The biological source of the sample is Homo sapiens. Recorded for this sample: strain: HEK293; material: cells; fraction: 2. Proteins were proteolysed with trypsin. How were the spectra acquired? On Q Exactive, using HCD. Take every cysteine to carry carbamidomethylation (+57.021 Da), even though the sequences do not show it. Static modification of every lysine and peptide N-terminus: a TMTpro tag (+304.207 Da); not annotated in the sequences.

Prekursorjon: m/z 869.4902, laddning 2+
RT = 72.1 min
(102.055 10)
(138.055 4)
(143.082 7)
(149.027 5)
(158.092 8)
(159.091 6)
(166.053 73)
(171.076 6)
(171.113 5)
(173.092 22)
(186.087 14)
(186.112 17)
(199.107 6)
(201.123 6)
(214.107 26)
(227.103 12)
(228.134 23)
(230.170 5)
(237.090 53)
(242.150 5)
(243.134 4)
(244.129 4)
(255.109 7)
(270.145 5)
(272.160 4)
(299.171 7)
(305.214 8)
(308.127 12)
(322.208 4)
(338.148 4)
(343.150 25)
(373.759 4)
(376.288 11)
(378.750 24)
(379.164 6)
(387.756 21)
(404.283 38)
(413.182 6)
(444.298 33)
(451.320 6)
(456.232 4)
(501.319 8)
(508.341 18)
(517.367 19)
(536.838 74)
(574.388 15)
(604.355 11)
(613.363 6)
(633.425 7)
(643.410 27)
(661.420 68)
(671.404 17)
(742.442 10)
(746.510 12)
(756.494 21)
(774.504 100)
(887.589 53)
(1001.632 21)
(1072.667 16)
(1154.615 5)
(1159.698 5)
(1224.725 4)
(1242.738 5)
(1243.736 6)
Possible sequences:
- VLGSILNASTVAAAM[Oxidation] (0.99)
Modified residues: oxidation on M15 | Theoretical neutral mass: 1736.9667 Da | Error: -0.5 ppm | Explained intensity: 64% | Backbone bonds with an ion: 13 of 14 | From protein: RNA-binding protein RO60 (RO60, P10155) | Position in protein: 385-399 | Taxon: Homo sapiens | Neutral mass: 1736.966 Da | Order not fixed by the main ion series: T10-V11
Labelled peaks: y1-64 = 102.06; int AA = 143.08; int NA-28 = 158.09; y1 = 166.05; int LG = 171.11; y2-64 = 173.09; int NA = 186.09; int SI = 201.12; int LN = 228.13; y2 = 237.09; int VAA = 242.15; y3-64 = 244.13; int TVA = 272.16; int LNA = 299.17; whole tag = 305.21; y3 = 308.13; a1 = 376.29; y4 = 379.16; b1 = 404.28; b2 = 517.37; b3 = 574.39; a4 = 633.43; b4-18 = 643.41; b4 = 661.42; a5 = 746.51; b5-18 = 756.49; b5 = 774.50; b6 = 887.59; b7 = 1001.63; b8 = 1072.67; b9 = 1159.70; b10-18 = 1242.74; b10-18 M+1 = 1243.74